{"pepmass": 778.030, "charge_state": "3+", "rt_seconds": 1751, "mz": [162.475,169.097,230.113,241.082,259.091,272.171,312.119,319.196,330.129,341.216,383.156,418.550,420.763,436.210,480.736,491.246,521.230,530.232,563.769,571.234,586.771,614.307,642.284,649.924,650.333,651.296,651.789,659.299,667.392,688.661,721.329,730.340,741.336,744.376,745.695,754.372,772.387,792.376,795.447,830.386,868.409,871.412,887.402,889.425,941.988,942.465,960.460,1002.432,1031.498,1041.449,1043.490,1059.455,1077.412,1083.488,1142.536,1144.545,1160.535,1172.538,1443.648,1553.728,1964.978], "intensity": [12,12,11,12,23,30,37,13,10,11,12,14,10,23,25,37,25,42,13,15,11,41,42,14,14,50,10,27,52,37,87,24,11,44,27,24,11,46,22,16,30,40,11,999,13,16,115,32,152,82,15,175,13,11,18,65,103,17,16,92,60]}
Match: EEAAKTEAGDGIEAAPATEGDATK - 99%
PTMs: none
Chemical formula: C95H154N26O42
Monoisotopic mass: 2331.0714 Da
Intensity explained: 77%
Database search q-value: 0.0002
Stretches of unproven order: A4-A8, T18-E19, G20-D21, A22-K24
Fragment annotation:
y(3) 319.196
y(5) 491.246
y(7) 721.329
y(8) 792.376
y(9) 889.425
y(10) 960.460
y(10)++ 480.736
y(11) 1031.498
y(12) 1160.535
b(2) 259.091
b(3) 330.129
b(8) 830.386
b(9) 887.402
b(10) 1002.432
b(11) 1059.455
b(11)++ 530.232
b(12) 1172.538
b(12)++ 586.771
b(13)++ 651.296
b(15) 1443.648
y(9)-H2O 871.412
y(9)-H2O++ 436.210
y(12)-H2O 1142.536
b(2)-H2O 241.082
b(3)-H2O 312.119
b(4)-H2O 383.156
b(7)-H2O 741.336
b(11)-H2O 1041.449
b(11)-H2O++ 521.230
b(13)-H2O++ 642.284
a(12) 1144.545
internal AP 169.097
internal PATEGD 571.234

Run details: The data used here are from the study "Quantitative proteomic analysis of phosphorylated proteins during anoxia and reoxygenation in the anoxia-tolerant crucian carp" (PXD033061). The sample derives from Carassius carassius. Recorded for this sample: material: brain; extract: phosphopeptides (TiO2 enrichment). Enzyme: trypsin. The mass spectrometer was Q Exactive.